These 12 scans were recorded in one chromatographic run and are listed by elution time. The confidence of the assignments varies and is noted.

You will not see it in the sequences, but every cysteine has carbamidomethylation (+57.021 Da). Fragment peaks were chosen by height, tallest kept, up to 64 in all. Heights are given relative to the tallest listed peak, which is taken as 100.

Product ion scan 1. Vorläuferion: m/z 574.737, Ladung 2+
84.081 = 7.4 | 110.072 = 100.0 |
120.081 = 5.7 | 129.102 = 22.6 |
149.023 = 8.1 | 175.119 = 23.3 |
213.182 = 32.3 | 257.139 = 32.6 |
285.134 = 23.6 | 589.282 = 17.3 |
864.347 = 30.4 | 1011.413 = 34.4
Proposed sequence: HFCDYNHR (90%)
Identified fragments:
110.072,H immonium
120.081,F immonium
175.119,y1
257.139,a2
285.134,b2
589.282,y4
864.347,y6
1011.413,y7

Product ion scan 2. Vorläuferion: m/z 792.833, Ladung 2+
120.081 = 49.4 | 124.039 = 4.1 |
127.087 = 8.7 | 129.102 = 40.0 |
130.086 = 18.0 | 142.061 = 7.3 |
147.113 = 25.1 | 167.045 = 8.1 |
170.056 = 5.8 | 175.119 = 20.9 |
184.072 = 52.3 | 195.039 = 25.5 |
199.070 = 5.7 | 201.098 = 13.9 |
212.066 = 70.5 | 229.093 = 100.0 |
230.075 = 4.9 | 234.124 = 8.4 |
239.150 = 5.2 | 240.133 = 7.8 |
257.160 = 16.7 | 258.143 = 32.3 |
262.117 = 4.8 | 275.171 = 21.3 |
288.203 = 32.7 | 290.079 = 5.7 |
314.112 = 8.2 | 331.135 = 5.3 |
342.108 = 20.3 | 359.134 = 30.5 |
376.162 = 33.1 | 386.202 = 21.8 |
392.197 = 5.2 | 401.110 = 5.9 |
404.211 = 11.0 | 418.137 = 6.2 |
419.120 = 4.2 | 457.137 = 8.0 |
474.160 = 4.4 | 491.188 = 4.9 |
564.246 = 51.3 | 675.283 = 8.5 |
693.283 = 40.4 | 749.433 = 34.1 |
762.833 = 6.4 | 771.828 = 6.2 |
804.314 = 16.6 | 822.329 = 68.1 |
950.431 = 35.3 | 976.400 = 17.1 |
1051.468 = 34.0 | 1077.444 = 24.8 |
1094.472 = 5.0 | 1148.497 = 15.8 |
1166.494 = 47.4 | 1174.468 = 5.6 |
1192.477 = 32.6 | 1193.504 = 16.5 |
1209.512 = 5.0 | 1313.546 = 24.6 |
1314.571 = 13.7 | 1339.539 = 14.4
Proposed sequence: no confident match

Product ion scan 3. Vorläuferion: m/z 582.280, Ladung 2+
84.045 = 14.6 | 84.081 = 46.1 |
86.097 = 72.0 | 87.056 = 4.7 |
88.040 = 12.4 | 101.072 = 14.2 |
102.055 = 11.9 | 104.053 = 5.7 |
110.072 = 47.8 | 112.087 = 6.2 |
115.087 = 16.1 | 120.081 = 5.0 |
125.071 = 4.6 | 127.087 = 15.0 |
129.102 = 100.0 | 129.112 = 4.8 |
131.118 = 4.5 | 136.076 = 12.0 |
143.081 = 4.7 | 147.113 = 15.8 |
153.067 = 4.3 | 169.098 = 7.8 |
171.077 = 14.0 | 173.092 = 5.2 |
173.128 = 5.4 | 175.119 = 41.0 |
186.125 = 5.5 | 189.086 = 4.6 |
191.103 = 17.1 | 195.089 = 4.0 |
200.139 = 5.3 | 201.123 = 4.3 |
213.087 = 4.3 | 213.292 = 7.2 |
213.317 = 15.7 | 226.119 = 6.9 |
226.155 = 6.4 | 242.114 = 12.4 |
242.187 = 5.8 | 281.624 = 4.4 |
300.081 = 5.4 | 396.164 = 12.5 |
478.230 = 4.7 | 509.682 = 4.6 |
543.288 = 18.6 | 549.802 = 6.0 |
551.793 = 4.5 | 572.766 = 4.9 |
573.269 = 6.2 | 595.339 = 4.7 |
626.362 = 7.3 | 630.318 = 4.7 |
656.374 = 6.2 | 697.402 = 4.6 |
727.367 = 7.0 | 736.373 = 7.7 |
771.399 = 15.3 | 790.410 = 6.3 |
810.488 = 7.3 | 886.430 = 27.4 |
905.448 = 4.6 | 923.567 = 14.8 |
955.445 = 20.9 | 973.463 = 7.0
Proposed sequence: LSRGEIDDSTA (90%)
Identified fragments:
84.045,E-H2O immonium
86.097,L/I immonium
88.040,D immonium
102.055,E immonium
112.087,R-NH3 immonium
129.112,R immonium
173.092,y2-H2O
173.128,a2
191.103,y2
201.123,b2
478.230,b9-H2O^2+
543.288,b5
573.269,parent-H2O^2+
656.374,b6
771.399,b7
886.430,b8
955.445,b9-H2O
973.463,b9
Probably co-isolated: IKIIAPPERK [z=2] - y1 147.113, b2 242.187, y5 626.362, y6 697.402, y7 810.488, y8 923.567

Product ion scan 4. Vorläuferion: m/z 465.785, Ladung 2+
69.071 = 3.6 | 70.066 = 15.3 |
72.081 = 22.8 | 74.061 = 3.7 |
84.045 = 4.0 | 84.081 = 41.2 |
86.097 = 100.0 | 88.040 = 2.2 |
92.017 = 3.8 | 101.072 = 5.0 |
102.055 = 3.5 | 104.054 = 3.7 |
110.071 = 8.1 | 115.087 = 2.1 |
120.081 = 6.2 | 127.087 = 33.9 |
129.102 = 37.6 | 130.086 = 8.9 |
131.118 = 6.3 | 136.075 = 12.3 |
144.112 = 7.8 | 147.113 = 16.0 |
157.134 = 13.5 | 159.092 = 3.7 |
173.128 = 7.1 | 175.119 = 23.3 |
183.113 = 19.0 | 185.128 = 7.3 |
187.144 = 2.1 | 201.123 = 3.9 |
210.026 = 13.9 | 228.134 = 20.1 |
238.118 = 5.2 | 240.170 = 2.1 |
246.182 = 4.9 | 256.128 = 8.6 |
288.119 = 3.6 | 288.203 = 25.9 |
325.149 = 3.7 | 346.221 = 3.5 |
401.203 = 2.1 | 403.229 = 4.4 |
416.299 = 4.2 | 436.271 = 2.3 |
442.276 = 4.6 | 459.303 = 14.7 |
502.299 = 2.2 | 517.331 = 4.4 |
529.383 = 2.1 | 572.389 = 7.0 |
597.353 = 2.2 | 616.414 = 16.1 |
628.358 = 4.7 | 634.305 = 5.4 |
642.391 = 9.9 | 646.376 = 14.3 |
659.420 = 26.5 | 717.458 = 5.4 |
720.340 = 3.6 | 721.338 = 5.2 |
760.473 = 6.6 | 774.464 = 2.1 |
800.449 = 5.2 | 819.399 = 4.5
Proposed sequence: none found

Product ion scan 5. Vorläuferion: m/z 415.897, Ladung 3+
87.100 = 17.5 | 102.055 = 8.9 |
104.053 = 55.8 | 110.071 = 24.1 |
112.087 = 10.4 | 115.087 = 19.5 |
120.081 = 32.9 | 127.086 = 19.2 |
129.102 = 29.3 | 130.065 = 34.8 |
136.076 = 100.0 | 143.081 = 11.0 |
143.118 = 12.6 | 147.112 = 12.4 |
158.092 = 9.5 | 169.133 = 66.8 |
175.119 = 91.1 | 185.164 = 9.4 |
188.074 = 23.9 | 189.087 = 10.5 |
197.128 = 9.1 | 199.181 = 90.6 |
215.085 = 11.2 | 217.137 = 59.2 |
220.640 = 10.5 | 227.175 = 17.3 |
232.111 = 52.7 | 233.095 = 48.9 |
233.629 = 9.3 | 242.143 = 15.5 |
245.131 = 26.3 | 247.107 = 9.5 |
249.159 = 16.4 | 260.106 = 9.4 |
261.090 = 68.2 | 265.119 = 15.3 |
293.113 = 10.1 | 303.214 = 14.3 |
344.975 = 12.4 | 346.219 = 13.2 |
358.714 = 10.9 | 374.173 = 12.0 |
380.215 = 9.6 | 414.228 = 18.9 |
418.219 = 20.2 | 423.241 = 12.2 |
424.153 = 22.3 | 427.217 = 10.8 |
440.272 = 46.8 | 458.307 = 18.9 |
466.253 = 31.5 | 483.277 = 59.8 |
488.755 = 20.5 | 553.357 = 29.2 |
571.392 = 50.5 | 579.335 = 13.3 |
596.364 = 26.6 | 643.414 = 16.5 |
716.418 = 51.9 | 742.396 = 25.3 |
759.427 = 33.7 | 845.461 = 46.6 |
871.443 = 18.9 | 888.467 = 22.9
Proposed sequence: no confident match

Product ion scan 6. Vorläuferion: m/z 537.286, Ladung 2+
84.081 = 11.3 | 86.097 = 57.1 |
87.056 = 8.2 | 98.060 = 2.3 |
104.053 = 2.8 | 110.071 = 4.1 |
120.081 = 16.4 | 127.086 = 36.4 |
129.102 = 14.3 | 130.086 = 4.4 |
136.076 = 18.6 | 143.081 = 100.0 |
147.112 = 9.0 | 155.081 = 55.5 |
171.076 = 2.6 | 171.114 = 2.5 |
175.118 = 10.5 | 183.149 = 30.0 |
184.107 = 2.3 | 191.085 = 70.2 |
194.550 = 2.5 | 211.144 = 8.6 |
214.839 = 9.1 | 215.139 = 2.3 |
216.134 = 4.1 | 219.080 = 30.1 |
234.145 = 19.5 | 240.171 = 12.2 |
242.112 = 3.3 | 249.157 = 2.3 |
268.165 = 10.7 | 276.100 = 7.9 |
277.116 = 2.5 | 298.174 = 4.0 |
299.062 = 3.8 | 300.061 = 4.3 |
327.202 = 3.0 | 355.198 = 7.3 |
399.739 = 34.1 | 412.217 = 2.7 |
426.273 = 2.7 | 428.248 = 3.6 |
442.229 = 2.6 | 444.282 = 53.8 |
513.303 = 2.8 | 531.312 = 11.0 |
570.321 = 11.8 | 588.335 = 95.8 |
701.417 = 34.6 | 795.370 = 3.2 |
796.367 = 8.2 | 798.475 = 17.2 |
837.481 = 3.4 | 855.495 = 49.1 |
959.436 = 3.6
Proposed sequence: not identified

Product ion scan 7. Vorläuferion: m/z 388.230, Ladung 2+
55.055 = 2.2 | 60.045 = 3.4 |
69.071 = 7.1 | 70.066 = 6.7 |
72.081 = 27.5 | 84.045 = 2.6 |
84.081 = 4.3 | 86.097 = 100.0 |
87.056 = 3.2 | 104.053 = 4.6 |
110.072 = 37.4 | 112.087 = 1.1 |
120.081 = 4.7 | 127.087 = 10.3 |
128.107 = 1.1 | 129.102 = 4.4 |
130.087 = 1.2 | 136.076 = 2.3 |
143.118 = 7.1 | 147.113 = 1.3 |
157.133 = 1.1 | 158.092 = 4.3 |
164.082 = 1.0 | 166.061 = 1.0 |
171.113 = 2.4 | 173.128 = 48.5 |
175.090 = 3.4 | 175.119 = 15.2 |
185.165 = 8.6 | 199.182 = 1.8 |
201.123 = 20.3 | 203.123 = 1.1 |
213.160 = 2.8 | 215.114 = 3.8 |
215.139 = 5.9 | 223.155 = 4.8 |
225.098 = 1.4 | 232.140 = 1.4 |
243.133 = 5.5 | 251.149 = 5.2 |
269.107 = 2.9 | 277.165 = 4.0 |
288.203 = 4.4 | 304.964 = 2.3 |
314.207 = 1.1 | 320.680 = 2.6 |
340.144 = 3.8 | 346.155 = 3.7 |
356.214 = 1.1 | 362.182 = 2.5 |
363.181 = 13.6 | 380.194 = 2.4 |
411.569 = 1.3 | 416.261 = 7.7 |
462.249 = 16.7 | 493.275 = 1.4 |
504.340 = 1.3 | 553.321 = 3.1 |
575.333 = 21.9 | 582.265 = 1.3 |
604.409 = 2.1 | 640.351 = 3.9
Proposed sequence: SLLVMGR (80%)
Identified fragments:
60.045,a1
72.081,V immonium
86.097,L/I immonium
104.053,M immonium
112.087,R-NH3 immonium
158.092,y1-NH3
173.128,a2
175.119,y1
185.165,LV-CO internal
201.123,b2
213.160,LV internal
215.114,y2-NH3
232.140,y2
314.207,b3
346.155,y3-NH3
363.181,y3
462.249,y4
575.333,y5

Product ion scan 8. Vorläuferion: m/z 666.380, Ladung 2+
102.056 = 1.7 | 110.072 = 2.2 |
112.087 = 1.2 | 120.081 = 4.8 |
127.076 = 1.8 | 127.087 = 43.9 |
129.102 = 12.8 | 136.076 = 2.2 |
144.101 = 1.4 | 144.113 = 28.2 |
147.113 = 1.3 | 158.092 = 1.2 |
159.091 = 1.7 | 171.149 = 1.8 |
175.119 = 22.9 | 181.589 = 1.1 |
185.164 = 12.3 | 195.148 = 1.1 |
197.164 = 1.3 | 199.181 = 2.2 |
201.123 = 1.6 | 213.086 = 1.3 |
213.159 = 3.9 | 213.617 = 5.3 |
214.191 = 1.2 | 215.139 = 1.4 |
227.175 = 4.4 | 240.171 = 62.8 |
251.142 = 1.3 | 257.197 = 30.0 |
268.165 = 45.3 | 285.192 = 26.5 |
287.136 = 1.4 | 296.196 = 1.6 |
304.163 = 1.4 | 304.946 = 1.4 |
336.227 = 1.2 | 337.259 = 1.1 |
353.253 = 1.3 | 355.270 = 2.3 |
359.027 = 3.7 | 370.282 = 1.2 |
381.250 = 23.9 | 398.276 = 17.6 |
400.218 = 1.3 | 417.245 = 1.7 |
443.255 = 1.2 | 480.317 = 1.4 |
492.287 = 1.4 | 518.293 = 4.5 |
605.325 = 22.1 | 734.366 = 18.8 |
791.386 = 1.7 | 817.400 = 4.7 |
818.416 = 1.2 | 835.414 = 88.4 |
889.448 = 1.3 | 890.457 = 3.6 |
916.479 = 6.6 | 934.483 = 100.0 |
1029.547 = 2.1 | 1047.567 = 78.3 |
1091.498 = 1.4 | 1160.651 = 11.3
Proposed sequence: KGVLNCLMIGVK (45%)
Identified fragments:
129.102,y1-H2O
147.113,y1
185.164,VL-CO internal
213.159,VL internal
257.197,a3
268.165,b3-NH3
285.192,b3
370.282,a4
381.250,b4-NH3
398.276,b4
916.479,b8
934.483,y8
1047.567,y9

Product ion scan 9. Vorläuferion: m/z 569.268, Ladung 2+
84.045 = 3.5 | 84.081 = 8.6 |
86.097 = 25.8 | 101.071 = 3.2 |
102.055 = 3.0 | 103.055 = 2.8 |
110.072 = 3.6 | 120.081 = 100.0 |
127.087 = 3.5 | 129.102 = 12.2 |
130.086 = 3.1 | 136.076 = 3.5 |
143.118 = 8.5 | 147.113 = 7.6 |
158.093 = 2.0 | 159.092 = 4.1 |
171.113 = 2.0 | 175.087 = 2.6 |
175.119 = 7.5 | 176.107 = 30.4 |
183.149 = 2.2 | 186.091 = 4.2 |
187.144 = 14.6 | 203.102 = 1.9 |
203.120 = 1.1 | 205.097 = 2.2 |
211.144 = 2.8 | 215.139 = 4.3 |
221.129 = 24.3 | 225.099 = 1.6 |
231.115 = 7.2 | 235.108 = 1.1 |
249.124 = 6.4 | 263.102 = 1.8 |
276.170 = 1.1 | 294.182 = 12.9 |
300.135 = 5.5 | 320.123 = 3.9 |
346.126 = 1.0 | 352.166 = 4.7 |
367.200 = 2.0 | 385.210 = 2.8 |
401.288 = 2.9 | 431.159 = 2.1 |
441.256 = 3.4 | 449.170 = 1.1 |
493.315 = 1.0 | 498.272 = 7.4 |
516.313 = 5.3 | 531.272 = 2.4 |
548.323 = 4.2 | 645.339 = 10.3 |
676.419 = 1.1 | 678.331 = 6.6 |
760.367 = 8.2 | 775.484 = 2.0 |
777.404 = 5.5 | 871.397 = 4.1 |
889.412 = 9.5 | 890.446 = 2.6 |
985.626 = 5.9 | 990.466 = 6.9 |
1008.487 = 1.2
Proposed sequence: FTETQNAGNR (85%)
Identified fragments:
84.045,E-H2O immonium
101.071,Q immonium
102.055,E immonium
120.081,F immonium
158.093,y1-NH3
175.119,y1
221.129,a2
231.115,b2-H2O
249.124,b2
531.272,y5
760.367,y7
871.397,y8-H2O
889.412,y8
990.466,y9

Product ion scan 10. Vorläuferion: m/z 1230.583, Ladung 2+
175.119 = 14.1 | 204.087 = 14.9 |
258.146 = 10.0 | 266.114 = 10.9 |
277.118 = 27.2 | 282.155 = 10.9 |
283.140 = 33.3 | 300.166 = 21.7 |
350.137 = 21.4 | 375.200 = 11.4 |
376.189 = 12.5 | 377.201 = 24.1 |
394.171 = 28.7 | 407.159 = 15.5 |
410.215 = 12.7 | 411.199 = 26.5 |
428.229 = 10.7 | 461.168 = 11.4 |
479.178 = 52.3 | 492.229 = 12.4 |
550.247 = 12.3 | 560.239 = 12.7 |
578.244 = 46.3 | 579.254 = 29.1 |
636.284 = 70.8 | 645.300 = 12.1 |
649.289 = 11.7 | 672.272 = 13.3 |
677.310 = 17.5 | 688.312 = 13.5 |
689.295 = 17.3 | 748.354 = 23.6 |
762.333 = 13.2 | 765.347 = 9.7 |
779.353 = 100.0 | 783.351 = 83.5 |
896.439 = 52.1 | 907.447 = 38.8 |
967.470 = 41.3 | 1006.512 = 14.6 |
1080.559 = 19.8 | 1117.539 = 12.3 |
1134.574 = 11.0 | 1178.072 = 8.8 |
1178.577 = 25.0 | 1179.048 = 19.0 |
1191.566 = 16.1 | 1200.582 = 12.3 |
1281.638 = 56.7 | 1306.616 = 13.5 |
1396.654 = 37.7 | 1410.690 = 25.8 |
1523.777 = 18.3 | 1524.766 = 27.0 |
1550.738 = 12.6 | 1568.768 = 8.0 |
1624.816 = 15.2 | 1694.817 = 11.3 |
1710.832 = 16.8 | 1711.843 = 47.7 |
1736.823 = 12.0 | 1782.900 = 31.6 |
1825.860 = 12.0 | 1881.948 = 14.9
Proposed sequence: no confident match

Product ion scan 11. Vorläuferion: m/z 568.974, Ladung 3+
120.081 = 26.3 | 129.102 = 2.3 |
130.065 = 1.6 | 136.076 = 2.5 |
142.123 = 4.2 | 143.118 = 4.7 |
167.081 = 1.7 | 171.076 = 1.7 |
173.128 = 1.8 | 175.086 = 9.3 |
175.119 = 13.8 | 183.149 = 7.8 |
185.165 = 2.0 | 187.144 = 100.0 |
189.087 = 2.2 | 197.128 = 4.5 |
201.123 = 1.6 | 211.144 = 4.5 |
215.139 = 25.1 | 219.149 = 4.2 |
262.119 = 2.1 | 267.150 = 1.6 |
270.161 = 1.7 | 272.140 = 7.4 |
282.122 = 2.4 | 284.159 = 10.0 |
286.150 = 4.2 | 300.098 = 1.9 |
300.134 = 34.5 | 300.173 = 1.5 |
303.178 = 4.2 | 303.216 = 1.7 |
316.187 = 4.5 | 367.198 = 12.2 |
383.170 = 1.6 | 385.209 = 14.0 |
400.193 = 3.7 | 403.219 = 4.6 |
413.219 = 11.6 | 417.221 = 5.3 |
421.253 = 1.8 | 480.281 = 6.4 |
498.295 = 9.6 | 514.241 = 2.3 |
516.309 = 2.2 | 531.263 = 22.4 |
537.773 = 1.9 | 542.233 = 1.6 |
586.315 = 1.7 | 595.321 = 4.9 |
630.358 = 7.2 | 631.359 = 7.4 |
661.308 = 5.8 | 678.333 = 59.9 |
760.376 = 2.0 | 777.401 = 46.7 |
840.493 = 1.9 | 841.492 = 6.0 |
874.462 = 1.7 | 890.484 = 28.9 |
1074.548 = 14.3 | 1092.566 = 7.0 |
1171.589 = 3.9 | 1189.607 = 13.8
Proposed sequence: unknown

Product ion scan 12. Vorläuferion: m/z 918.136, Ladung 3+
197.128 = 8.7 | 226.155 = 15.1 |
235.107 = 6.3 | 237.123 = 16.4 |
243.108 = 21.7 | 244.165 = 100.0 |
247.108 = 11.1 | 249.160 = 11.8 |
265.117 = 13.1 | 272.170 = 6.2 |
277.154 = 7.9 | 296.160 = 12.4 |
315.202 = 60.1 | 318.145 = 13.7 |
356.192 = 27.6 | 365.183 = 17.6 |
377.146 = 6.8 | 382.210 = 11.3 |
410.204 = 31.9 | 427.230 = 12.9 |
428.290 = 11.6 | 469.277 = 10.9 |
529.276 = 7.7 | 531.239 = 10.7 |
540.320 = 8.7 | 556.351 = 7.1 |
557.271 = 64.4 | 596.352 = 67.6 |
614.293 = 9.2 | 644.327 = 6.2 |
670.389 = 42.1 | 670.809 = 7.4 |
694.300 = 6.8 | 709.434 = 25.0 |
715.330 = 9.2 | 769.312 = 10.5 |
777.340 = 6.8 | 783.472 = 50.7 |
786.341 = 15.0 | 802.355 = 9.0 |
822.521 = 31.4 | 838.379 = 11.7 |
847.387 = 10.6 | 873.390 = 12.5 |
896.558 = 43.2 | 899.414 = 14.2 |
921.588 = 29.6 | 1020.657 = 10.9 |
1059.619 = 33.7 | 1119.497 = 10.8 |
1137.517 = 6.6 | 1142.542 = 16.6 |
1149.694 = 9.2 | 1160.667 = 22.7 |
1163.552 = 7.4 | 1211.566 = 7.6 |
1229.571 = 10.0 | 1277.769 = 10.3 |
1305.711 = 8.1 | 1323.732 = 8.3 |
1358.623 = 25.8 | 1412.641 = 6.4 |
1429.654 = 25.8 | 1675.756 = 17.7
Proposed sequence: unidentified

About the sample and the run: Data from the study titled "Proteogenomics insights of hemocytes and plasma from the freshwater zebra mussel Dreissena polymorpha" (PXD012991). Sample origin: Dreissena polymorpha. The enzyme used for digestion was trypsin. Instrument = Q Exactive.